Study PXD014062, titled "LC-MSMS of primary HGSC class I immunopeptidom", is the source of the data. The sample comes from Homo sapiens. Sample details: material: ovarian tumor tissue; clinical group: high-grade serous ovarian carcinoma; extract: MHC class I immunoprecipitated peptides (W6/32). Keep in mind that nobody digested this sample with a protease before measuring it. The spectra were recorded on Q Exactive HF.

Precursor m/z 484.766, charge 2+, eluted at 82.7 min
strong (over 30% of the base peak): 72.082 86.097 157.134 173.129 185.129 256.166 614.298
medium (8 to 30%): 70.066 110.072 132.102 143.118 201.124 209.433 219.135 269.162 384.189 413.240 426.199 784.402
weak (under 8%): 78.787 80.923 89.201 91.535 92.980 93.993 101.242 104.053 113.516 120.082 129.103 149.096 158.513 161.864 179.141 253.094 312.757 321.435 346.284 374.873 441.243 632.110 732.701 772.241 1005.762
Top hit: ALAVMVDHL 99%
Formula: C43H73N11O12S
Calculated mass: 967.5161 Da
Backbone bonds with an ion: 6 of 8
Protein: Cytoskeleton-associated protein 5 (CKAP5, Q14008)
Precursor neutral mass: 967.517 Da
Peak identities:
86.097	immonium L/I
157.134	a2
185.129	b2
72.082	immonium V
614.298	y5
256.166	b3
384.189	y3
269.162	y2
132.102	y1
784.402	y7
110.072	immonium H
253.094	internal DH
104.053	immonium M